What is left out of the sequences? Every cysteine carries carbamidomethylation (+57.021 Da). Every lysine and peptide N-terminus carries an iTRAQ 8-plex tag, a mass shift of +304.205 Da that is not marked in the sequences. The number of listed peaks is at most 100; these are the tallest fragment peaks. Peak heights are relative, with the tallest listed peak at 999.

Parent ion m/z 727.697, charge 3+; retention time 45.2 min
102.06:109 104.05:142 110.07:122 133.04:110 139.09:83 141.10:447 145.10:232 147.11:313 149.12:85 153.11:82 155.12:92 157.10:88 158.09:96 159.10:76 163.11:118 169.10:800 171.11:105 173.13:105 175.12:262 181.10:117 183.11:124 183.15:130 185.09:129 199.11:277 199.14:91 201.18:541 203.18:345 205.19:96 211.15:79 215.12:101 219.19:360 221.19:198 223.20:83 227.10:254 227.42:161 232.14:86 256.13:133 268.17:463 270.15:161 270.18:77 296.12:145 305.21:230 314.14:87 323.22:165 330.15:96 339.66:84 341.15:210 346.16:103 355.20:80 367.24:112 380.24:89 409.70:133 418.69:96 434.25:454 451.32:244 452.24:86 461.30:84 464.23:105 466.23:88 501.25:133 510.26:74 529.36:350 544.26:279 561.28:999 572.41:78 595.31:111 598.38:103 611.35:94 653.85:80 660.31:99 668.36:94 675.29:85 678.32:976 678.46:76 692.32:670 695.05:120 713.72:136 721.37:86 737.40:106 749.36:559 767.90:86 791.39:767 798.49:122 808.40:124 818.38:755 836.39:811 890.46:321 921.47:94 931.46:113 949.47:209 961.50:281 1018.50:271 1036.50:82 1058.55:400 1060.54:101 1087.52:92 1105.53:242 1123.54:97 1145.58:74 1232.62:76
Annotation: 561.28 -> y5, 678.32 -> b3, 836.39 -> b5, 169.10 -> PA internal, 791.39 -> y7, 818.38 -> b5-H2O, 692.32 -> y6, 749.36 -> b4, 268.17 -> PAV internal, 434.25 -> b1, 141.10 -> PA-CO internal, 1058.55 -> y10, 890.46 -> y8, 961.50 -> y9, 544.26 -> y5-NH3, 199.11 -> PT internal, 1018.50 -> b7-H2O, 175.12 -> y1, 1105.53 -> b8-H2O, 305.21 -> intact tag, 949.47 -> b6, 104.05 -> imm(M), 256.13 -> SPA internal, 185.09 -> SP internal, 808.40 -> a5, 181.10 -> PT-H2O internal, 931.46 -> b6-H2O, 367.24 -> PAVV internal, 102.06 -> imm(E), 171.11 -> AV internal, 464.23 -> y4, 346.16 -> y3-NH3, 215.12 -> y2-NH3, 660.31 -> b3-H2O, 1123.54 -> b8, 158.09 -> y1-NH3, 330.15 -> MPT internal, 199.14 -> VV internal, 157.10 -> SP-CO internal, 232.14 -> y2, 721.37 -> a4, 675.29 -> y6-NH3, 1036.50 -> b7, 355.20 -> SPAV internal, 270.18 -> AVV internal, 1232.62 -> y12, 1145.58 -> y11
Match: EEDASLSSPAVVMPTMGR
Chance of being right: 0.99
Chemical formula: C84[13C]7H153N24[15N]O32S2 | Explained intensity: 64% | Bonds covered: 15 of 17 | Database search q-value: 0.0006 | Observed mass: 2180.069 Da

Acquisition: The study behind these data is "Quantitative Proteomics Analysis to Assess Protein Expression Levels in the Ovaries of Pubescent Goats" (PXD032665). The sample analysed here came from Capra hircus. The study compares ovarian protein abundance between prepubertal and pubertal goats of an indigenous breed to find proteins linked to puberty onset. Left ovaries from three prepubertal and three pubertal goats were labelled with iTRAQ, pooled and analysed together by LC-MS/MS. Recorded for this sample: strain: Anhui white goat; material: ovary; itraq mix: prepubertal and pubertal ovaries. Peptides were generated by digestion with trypsin. The instrument in this experiment was Q Exactive HF.